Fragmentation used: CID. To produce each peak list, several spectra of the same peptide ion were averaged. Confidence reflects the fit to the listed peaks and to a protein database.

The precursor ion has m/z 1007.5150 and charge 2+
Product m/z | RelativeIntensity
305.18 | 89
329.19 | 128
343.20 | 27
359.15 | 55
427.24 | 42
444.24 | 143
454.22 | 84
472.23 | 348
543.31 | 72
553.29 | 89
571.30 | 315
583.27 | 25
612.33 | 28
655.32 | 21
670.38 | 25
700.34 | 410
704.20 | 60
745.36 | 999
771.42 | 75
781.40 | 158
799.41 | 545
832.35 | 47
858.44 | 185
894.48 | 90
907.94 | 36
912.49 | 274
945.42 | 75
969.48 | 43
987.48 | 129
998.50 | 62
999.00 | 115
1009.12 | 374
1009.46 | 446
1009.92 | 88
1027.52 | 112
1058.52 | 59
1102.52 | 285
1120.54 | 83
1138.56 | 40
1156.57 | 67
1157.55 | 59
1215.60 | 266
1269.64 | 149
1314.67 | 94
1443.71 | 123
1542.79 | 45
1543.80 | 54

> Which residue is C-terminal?
Lysine, symbol K.

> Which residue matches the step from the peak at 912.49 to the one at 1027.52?
That is a gap of 115.03, so it matches aspartate (D) (residue mass 115.03).

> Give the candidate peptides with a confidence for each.
SLDGVVEVIDEIPDEVSAK
Est. probability: 99%

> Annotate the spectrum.
- 305.18: y3
- 427.24: int. VVEV
- 444.24: a5
- 454.22: b5-H2O
- 472.23: b5
- 543.31: a6
- 553.29: b6-H2O
- 571.30: b6
- 700.34: b7
- 745.36: y7
- 771.42: a8
- 781.40: b8-H2O
- 799.41: b8
- 858.44: y8
- 894.48: b9-H2O
- 912.49: b9
- 969.48: y9-H2O
- 987.48: y9
- 998.50: p-H2O++
- 999.00: p-NH3++
- 1027.52: b10
- 1102.52: y10
- 1138.56: b11-H2O
- 1156.57: b11
- 1157.55: b11 isotope
- 1215.60: y11
- 1269.64: b12
- 1314.67: y12
- 1443.71: y13
- 1542.79: y14
- 1543.80: y14 isotope